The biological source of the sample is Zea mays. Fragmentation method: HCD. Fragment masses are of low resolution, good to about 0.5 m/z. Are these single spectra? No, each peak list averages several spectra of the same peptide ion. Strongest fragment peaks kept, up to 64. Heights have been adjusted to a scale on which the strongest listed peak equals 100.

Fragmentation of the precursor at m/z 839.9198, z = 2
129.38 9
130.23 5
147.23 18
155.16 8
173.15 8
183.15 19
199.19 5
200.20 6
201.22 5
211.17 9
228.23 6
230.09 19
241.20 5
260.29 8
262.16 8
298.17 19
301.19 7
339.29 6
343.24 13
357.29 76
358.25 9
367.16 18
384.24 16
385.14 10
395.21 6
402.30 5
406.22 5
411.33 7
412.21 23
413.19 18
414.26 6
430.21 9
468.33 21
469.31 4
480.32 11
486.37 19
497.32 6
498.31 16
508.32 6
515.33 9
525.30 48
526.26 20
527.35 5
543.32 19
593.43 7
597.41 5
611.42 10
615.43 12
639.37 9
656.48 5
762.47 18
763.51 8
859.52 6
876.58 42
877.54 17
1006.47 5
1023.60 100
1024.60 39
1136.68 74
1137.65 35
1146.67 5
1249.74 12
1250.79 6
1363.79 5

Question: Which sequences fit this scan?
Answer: EADNLLFNFEEPLK
Match probability: 99%

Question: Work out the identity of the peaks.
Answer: 147.23 y1, 173.15 a2, 183.15 b2-H2O, 260.29 y2, 298.17 b3-H2O, 339.29 y3-H2O, 357.29 y3, 358.25 y3 M+1, 402.30 a4, 412.21 b4-H2O, 430.21 b4, 468.33 y4-H2O, 486.37 y4, 515.33 a5, 525.30 b5-H2O, 543.32 b5, 597.41 y5-H2O, 615.43 y5, 639.37 b6-NH3, 656.48 b6, 762.47 y6, 763.51 y6 M+1, 859.52 y7-NH3, 876.58 y7, 877.54 y7 M+1, 1006.47 y8-NH3, 1023.60 y8, 1024.60 y8 M+1, 1136.68 y9, 1137.65 y9 M+1, 1249.74 y10, 1250.79 y10 M+1, 1363.79 y11

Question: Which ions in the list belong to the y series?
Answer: y1, y2, y3, y4, y5, y6, y7, y8, y9, y10 and y11.

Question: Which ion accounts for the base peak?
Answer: The signal at m/z 1023.60 corresponds to y8, namely the last 8 residues (FNFEEPLK), charge 1+.

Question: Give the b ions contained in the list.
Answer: b4, b5 and b6.